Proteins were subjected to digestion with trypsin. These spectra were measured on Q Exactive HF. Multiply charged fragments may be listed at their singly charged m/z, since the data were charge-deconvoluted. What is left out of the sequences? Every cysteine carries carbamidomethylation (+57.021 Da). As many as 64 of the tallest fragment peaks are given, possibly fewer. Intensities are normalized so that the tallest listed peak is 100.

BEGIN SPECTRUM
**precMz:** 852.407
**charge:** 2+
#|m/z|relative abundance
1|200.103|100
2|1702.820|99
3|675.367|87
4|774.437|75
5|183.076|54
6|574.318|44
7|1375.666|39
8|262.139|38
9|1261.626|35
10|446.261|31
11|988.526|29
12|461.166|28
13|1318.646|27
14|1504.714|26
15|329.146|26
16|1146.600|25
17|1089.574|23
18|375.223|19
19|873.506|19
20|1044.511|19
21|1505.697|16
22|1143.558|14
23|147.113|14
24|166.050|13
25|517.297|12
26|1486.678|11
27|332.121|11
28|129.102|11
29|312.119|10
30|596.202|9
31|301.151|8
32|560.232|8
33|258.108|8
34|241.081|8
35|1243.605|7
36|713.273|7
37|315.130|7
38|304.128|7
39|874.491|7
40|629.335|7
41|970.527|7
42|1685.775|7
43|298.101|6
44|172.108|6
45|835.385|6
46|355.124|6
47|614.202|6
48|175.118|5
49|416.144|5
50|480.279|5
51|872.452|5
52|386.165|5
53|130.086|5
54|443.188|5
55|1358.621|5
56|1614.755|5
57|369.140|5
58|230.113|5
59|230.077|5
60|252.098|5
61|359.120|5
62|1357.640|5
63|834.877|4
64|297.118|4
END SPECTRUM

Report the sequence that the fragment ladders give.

A neutral mass of 1702.799 Da follows from the precursor at m/z 852.407 with charge 2+.

We read the y series from the C-terminus, starting from water plus a proton (19.018):
y1 147.113: +128.095 = K
y2 262.139: +115.026 = D
y3 375.223: +113.084 = L/I
y4 446.261: +71.038 = A
y5 517.297: +71.036 = A
y6 574.318: +57.021 = G
y7 675.367: +101.049 = T
y8 774.437: +99.070 = V
y9 873.506: +99.069 = V
y10 988.526: +115.020 = D
y11 1089.574: +101.048 = T
y12 1146.600: +57.026 = G
y13 1261.626: +115.026 = perhaps D
y14 1318.646: +57.020 = G
y15 1375.666: +57.020 = G
y16 1504.714: +129.048 = E
The last y ion falls 199.09 short of MH+, which corresponds to a gap that may be A + Q (this step gives no order)

b-ion series, N-terminus onward, starting at 1.007 (a proton):
b2 200.103: +199.096 = a gap that may be A + Q (this step gives no order)
b3 329.146: +129.043 = E
b4 386.165: +57.019 = G
b5 443.188: +57.023 = G

That gives [gap 199.096]EGG[gap 115.026]GTDVVTGAALDK; these steps do not settle the rest. Any L could be I.

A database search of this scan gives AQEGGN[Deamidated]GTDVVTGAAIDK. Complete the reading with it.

AQ weighs 199.096, for the gap of 199.096.
N[Deamidated] weighs 115.027, for the gap of 115.026.
Total: 1702.801 Da calculated, 1702.799 Da from the precursor.

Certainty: 99%
Matched peaks: y(1) = 147.113, y(2) = 262.139, y(3) = 375.223, y(4) = 446.261, y(5) = 517.297, y(6) = 574.318, y(7) = 675.367, y(8) = 774.437, y(9) = 873.506, y(10) = 988.526, y(11) = 1089.574, y(12) = 1146.600, y(13) = 1261.626, y(14) = 1318.646, y(15) = 1375.666, y(16) = 1504.714, b(2) = 200.103, b(3) = 329.146, b(4) = 386.165, b(5) = 443.188, y(1)-H2O = 129.102, y(1)-NH3 = 130.086, y(10)-H2O = 970.527, y(13)-H2O = 1243.605, y(17)-H2O = 1614.755, b(2)-NH3 = 183.076, b(3)-NH3 = 312.119, b(4)-NH3 = 369.140, a(2) = 172.108, a(3) = 301.151, internal GGN[Deamidated] = 230.077, internal TGA = 230.113, internal QE = 258.108, internal QEG-H2O = 297.118, internal QEG = 315.130, internal EGGN[Deamidated] = 359.120